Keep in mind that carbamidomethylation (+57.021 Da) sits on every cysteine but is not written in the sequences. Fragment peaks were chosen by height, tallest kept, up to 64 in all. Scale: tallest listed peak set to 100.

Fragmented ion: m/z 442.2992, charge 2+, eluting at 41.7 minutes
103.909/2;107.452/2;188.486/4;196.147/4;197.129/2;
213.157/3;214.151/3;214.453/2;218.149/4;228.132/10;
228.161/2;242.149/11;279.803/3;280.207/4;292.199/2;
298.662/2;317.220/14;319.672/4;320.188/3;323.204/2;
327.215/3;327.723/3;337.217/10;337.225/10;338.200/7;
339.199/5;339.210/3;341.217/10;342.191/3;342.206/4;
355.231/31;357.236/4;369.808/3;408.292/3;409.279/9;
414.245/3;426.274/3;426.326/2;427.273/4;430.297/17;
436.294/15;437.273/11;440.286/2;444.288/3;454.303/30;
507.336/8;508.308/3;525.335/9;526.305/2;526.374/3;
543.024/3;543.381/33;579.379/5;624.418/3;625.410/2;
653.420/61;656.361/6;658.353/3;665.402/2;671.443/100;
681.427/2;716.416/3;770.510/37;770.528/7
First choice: IVQLLVAK
ID confidence: firm, 99%
Mods: none
Elemental formula: C42H78N10O10
Calculated monoisotopic mass: 882.5902 Da
Mass error: -7.2 ppm
Stretches of unproven order: A7-K8
Explained peaks:
218.149,y2
317.220,y3
430.297,y4
543.381,y5
671.443,y6
770.510,y7
213.157,b2
341.217,b3
454.303,b4
323.204,b3-H2O
436.294,b4-H2O
437.273,b4-NH3
228.132,int(VQ)
242.149,int(QL)
355.231,int(QLL)

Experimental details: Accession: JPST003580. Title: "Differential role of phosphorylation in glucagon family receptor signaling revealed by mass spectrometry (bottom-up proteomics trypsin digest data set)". Origin (species): Homo sapiens. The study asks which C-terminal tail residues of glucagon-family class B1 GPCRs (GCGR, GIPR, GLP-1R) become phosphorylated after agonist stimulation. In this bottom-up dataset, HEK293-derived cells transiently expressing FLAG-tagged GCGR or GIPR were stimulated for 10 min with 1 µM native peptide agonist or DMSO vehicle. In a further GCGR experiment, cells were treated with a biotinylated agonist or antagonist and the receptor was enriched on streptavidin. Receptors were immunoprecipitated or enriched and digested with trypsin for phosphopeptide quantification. Sample conditions: strain: FreeStyle 293-F; material: cells; treatment: glucagon (1-29); dose: 1 µM; time: 10 min. Peptides were generated by digestion with trypsin.